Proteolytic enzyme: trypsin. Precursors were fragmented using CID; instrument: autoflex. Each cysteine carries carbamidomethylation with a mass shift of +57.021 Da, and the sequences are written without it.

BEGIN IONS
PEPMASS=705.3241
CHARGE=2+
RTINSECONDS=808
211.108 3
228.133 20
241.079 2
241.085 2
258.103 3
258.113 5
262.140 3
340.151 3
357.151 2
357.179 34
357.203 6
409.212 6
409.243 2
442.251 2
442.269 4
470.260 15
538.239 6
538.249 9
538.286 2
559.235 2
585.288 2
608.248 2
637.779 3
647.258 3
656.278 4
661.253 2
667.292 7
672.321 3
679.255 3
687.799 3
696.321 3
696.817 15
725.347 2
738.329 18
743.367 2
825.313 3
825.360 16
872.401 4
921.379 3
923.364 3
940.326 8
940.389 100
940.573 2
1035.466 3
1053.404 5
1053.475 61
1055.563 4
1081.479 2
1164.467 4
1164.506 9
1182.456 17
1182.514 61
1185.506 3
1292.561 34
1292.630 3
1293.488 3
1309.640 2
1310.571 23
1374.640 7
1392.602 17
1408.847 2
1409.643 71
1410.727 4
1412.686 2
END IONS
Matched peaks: y2 +DK 262.140 | y3 +F 409.212 | y4 +E 538.249 | y5 +E 667.292 | y6 +A 738.329 | y7 +S 825.360 | y8 +N[+0.9840] 940.389 | y9 +I 1053.475 | y10 +E 1182.514 | y11 +Q 1310.571 | b2 +VQ 228.133 | b3 +E 357.179 | b4 +I 470.260 | b5 +N[+0.9840] 585.288 | b6 +S 672.321 | b8 +AE 872.401 | y8-NH3 923.364 | y9-H2O 1035.466 | y10-H2O 1164.506 | y11-H2O 1292.561 | b2-NH3 211.108 | b3-NH3 340.151 | b7-H2O 725.347 | a4 442.269 | parent-H2O^2 696.321 | parent-NH3^2 696.817 | parent 1409.643
Peptide: VQEIN[+0.9840]SAEEFDK (0.99)
PTMs: deamidation on N5
Elemental formula: C60H92N14O25
Theoretical neutral mass: 1408.6358 Da
Mass error: -1.5 ppm
Intensity explained: 78%
Bond coverage: 10 of 11
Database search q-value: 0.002
Precursor neutral mass: 1408.634 Da